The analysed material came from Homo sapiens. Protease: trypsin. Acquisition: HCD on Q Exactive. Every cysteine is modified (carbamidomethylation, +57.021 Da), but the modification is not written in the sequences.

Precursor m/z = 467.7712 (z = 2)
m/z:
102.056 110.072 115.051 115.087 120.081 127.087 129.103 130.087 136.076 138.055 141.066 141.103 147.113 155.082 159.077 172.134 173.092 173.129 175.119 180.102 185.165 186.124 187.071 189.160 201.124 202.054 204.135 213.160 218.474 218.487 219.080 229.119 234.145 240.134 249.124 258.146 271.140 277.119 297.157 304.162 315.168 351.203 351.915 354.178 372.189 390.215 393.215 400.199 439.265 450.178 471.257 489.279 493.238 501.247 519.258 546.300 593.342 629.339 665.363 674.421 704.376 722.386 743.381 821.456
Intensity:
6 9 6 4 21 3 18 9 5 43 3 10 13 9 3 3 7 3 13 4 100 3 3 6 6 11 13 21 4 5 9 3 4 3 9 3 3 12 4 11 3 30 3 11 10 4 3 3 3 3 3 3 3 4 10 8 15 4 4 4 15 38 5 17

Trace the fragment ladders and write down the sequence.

The precursor's neutral mass is 933.528 Da, given m/z 467.7712 and charge 2+.

Reading from the C-terminal end, the y series starts at water plus a proton (19.018):
y1 147.113: +128.095 = K
y2 204.135: +57.022 = G
y3 351.203: +147.068 = F
y ion 593.342: +242.139 = possibly E + L/I, or K + N (order not shown)
y ion 722.386: +129.044 = E
y ion 821.456: +99.070 = V
From the final y ion to the full peptide (MH+): 113.08 = L/I

Combined: LVE[242.139]FGK. These steps give only the mass of each gap. Read L as L or I.

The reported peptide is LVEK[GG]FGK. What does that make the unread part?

K[GG] accounts for the 242.139 gap (calc. 242.138).
Its calculated mass is 933.528 Da, and the precursor gives 933.528.

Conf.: firm, 99%
Peaks accounted for: [(185.165, "a2"), (722.386, "y5"), (351.203, "y3"), (120.081, "immonium F"), (213.160, "b2"), (129.103, "y1-H2O"), (821.456, "y6"), (593.342, "y4"), (704.376, "y5-H2O"), (204.135, "y2"), (147.113, "y1"), (354.178, "EK[GG]-H2O internal"), (372.189, "EK[GG] internal"), (519.258, "EK[GG]F internal"), (130.087, "y1-NH3"), (201.124, "VE-CO internal"), (102.056, "immonium E"), (390.215, "K[GG]F internal"), (501.247, "EK[GG]F-H2O internal"), (229.119, "VE internal"), (471.257, "VEK[GG] internal"), (186.124, "y2-H2O")]